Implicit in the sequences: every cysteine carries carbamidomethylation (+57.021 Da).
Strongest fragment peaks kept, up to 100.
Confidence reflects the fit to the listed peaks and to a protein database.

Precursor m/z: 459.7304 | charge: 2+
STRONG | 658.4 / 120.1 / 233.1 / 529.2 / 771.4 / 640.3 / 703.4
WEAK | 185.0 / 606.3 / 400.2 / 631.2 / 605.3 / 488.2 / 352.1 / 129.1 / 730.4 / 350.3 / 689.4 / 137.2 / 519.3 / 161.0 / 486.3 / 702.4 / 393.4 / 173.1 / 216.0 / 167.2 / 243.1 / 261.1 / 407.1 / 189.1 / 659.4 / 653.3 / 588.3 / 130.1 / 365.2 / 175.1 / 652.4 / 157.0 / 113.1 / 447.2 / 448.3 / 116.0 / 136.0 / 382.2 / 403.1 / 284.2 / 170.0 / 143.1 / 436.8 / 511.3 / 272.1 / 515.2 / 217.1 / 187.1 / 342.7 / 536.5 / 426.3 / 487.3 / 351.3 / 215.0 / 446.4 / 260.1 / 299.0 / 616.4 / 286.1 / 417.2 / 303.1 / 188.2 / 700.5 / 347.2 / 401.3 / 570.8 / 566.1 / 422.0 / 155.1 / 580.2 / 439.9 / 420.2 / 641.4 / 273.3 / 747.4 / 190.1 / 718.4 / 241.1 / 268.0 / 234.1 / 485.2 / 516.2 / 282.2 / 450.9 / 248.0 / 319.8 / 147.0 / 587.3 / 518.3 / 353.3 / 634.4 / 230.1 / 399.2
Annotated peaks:
y1+ +R[+10.0083]	185.0
y3+ +TN	400.2
y4+ +E	529.2
y5+ +E	658.4
y6+ +L	771.4
b2+ +FL	261.1
b4+ +EE	519.3
y5-H2O+	640.3
a2+	233.1
y3+ iso1	401.3
y5+ iso1	659.4
Top hit: FLEETNR[+10.0083] - 0.99
Modified residues: a heavy SILAC label on R7; Calculated mass: 917.4482 Da; Share of listed intensity explained: 37%; Cleavages seen: 5 of 6; Organism: Homo sapiens; Precursor neutral mass: 917.446 Da

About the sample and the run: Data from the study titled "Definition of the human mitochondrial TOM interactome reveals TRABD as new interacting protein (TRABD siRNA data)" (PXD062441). This one is from Homo sapiens. Experimental condition: strain: HEK293 Flp-In T-REx; material: whole cell lysate; medium: SILAC DMEM high glucose with 10% dialyzed FBS; time: 72 h after siRNA transfection; silac mix: TRABD siRNA versus non-targeting siRNA. Proteins were proteolysed with trypsin. Instrument: Orbitrap Ascend; fragmentation: HCD. Fragment m/z values are accurate only to about 0.5.